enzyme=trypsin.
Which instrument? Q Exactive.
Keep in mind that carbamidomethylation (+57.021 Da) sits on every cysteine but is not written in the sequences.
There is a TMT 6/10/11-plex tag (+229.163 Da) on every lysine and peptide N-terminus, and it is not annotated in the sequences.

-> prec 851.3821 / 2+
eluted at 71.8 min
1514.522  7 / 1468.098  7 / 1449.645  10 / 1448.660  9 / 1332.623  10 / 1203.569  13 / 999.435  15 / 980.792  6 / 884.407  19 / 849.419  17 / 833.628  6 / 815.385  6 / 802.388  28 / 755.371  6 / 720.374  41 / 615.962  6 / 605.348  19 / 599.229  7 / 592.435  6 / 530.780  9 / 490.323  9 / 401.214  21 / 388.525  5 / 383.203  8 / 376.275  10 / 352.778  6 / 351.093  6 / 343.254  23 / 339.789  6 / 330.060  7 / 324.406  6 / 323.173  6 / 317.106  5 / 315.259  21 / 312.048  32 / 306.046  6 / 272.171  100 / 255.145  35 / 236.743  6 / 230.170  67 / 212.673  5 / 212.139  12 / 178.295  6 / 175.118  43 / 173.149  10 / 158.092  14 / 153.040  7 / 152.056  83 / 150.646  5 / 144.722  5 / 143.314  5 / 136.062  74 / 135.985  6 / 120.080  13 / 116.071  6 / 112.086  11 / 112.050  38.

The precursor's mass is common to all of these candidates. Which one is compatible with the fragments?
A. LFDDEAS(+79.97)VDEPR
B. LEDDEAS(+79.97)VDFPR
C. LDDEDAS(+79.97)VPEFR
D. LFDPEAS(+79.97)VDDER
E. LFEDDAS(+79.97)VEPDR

Answer: A

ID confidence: 99%
Fragment assignments:
* 175.118 = y1
* 272.171 = y2
* 401.214 = y3
* 343.254 = b1
* 490.323 = b2
* 605.348 = b3
* 720.374 = b4
* 849.419 = b5
* 158.092 = y1-NH3
* 255.145 = y2-NH3
* 383.203 = y3-H2O
* 755.371 = y7-H3PO4
* 884.407 = y8-H3PO4
* 999.435 = y9-H3PO4
* 1203.569 = b9-H3PO4
* 1332.623 = b10-H3PO4
* 315.259 = a1
* 802.388 = precursor-H3PO4 2+
* 112.086 = Imm-R-NH3
* 120.080 = Imm-F
* 230.170 = cleaved tag